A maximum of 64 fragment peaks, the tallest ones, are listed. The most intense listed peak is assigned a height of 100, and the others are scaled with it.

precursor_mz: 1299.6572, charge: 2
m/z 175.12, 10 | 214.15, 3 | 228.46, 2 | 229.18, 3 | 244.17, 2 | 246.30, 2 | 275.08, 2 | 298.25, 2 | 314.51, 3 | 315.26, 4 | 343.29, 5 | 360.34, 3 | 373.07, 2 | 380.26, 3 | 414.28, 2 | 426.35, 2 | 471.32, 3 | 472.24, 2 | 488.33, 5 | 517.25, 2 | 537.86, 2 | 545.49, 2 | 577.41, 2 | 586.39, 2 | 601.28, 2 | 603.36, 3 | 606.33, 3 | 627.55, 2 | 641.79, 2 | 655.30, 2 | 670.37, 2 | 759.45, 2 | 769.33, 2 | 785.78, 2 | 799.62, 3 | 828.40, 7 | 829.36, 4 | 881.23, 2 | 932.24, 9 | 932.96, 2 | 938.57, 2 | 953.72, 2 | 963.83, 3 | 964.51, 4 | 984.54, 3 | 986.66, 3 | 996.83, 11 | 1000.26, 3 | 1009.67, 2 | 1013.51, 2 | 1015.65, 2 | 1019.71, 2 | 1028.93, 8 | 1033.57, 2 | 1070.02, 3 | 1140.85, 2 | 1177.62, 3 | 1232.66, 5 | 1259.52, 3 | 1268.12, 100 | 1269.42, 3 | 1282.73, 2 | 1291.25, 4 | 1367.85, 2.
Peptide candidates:
- VNTVEERPGGAANVAM[Oxidation]NIASLGANAR: near certain
Calculated monoisotopic mass: 2597.2980 Da
Intensity explained: 22%
Bond coverage: 10 of 25
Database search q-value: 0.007
Neutral mass: 2597.300 Da
Order taken from the database: V1-N2, V4-R7, P8-M16, N17-I18, A19-S20, G22-A23
Ion assignments:
175.12 y1
828.40 b7
488.33 y5
343.29 y3-NH3
964.51 b9-H2O
315.26 b3
829.36 b7 13C
214.15 b2
986.66 y10
471.32 y5-NH3
229.18 y2-NH3
360.34 y3
759.45 y8
246.30 y2
655.30 b6-NH3
601.28 y6
298.25 b3-NH3
670.37 y7-H2O

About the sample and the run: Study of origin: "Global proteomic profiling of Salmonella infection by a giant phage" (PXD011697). The study asks whether mass spectrometry can characterise the proteome of the giant Salmonella phage SPN3US during liquid infection of Salmonella Typhimurium. Cultures were infected with phage or mock-infected with buffer and sampled at several time points after infection. Whole-cell proteins were separated by SDS-PAGE and each lane was cut into slices for LC-MS/MS. Recorded for this sample: organism: Salmonella enterica serovar Typhimurium; material: cells; medium: M9CA medium with glucose. For digestion, trypsin was used. Data were collected on Orbitrap Fusion Lumos. Low-resolution MS/MS; allow 0.5 m/z on fragment masses.